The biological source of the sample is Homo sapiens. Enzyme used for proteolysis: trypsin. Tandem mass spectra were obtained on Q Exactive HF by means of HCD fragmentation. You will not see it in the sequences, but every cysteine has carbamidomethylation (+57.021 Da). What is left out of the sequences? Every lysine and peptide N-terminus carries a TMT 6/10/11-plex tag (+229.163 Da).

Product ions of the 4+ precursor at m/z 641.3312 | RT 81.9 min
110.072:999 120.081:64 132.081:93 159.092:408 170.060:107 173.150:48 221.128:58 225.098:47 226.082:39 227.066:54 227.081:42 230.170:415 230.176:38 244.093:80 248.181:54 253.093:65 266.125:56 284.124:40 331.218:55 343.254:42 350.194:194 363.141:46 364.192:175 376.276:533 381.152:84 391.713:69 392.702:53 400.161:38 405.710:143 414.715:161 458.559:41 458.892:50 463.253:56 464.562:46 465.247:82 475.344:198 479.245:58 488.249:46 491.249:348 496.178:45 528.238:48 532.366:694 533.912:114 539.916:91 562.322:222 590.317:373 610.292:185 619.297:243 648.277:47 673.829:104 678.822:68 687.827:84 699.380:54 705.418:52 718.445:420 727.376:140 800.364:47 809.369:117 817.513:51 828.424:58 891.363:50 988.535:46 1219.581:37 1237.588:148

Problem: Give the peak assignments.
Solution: y1 +K = 376.276; y2 +V = 475.344; y3 +G = 532.366; y4 +W = 718.445; y5 +V = 817.513; b1 +T = 331.218; b2 +C = 491.249; b3 +V = 590.317; b4 +H = 727.376; b4++ = 364.192; b5 +T = 828.424; b5++ = 414.715; b6++ +F = 488.249; b8 +FD = 1237.588; b8++ = 619.297; b9++ +H = 687.827; b11++ +QD = 809.369; b11+++ = 539.916; b5-H2O++ = 405.710; b6-H2O++ = 479.245; b8-H2O = 1219.581; b8-H2O++ = 610.292; b9-H2O++ = 678.822; b11-H2O++ = 800.364; a2 = 463.253; a3 = 562.322; a4 = 699.380; DH-CO internal = 225.098; QD internal = 244.093; DH internal = 253.093; HQ internal = 266.125; DHQ internal = 381.152; FDH internal = 400.161; DHQD internal = 496.178; imm H = 110.072; imm F = 120.081; imm W = 159.092; tag ion = 230.170

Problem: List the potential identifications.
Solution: TCVHTFFDHQDQVWGVK (confident, 99%)

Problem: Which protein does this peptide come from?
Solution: Superkiller complex protein 8 (SKIC8, Q9GZS3), residues 265 to 281.

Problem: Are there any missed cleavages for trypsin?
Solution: Missed cleavages: none.

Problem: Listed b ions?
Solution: b1, b2, b3, b4, b5, b6, b8, b9 and b11.